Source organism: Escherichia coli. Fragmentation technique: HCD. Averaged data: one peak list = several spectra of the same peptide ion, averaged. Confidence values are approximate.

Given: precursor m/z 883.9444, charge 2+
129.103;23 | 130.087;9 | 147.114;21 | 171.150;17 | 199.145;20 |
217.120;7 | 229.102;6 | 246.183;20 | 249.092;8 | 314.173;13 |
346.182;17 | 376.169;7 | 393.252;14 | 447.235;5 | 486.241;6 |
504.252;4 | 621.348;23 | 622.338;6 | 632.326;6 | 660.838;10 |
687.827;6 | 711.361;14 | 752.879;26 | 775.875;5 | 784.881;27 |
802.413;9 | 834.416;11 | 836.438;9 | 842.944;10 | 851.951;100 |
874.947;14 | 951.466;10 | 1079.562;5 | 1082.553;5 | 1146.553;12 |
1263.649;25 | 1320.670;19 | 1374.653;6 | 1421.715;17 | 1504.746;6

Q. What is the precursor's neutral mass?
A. 1765.874 Da, i.e. (m/z − 1.00728) × 2.

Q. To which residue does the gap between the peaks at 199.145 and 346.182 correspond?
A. The spacing of 147.037 matches methionine (M) with oxidation, whose residue mass is 147.035.

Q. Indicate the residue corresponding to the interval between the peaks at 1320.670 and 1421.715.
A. The residue matching the gap of 101.045 is threonine (T), residue mass 101.048.

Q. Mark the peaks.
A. 147.11 y1 +K; 246.18 y2 +V; 393.25 y3 +F; 621.35 y5 +PM; 836.44 y7 +NT; 951.47 y8 +D; 1079.56 y9 +K; 1263.65 y11 +PS; 632.33 y11(2+); 1320.67 y12 +G; 660.84 y12(2+); 1421.72 y13 +T; 711.36 y13(2+); 784.88 y14(2+) +M[Oxidation]; 834.42 y15(2+) +V; 199.15 b2 +VV; 346.18 b3 +M[Oxidation]; 504.25 b5 +TG; 1146.55 b11; 1374.65 b13 +PM; 687.83 b13(2+); 129.10 y1-H2O; 130.09 y1-NH3; 1504.75 y14-CH4SO; 752.88 y14-CH4SO(2+); 775.88 y14-H2O(2+); 802.41 y15-CH4SO(2+); 486.24 b5-H2O; 1082.55 b11-CH4SO; 171.15 a2; 851.95 precursor-CH4SO(2+); 874.95 precursor-H2O(2+); 229.10 internal PM; 249.09 internal M[Oxidation]T; 376.17 internal PMF

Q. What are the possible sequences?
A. VVM[Oxidation]TGPSKDNTPMFVK
Estimated confidence: high